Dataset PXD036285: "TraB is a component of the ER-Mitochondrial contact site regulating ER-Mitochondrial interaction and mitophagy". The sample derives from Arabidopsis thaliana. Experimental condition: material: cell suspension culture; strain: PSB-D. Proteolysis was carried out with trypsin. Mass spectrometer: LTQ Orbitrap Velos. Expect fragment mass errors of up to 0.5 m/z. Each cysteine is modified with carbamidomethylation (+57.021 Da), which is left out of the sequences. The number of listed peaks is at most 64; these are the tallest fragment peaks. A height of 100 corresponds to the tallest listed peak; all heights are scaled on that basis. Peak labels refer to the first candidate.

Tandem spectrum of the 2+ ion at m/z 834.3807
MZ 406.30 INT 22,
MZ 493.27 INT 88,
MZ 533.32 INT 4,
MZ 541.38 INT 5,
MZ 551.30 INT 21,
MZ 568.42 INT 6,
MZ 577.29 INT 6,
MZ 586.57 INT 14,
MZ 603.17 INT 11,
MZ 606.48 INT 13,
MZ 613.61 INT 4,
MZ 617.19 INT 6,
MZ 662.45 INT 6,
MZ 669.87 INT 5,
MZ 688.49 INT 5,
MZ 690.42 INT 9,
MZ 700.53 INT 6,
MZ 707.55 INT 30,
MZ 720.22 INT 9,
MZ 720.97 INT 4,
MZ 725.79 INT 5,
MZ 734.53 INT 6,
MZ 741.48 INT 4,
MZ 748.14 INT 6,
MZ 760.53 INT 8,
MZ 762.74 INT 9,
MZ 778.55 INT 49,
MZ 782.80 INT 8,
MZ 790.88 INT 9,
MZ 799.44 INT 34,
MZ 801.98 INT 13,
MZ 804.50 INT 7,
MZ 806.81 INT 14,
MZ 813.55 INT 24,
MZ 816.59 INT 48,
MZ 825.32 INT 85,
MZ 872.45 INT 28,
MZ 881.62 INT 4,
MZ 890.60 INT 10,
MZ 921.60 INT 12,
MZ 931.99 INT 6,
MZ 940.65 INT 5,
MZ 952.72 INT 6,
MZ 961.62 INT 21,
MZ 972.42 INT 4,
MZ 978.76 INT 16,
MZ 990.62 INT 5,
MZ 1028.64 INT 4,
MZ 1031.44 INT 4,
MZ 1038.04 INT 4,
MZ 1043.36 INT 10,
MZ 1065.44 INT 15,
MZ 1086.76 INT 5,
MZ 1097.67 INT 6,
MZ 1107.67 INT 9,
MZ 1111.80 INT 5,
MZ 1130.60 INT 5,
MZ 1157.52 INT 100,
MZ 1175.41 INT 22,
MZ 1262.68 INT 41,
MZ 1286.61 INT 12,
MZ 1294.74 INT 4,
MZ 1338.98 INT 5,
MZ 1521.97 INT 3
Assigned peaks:
406.30: y3
493.27: y4
606.48: y5
707.55: y6
778.55: y7
978.76: y9
1065.44: y10
533.32: y10 2+
669.87: y13 2+
734.53: y14 2+
603.17: b6
690.42: b7
890.60: b9
961.62: b10
1262.68: b13
760.53: y7-H2O
872.45: b9-H2O
1157.52: b12-H2O
662.45: a7
825.32: prec-H2O 2+
Putative peptide: (+42.01)-ASESDASSIATLSCAR - very strong, 99%
Bonds covered: 9 of 15
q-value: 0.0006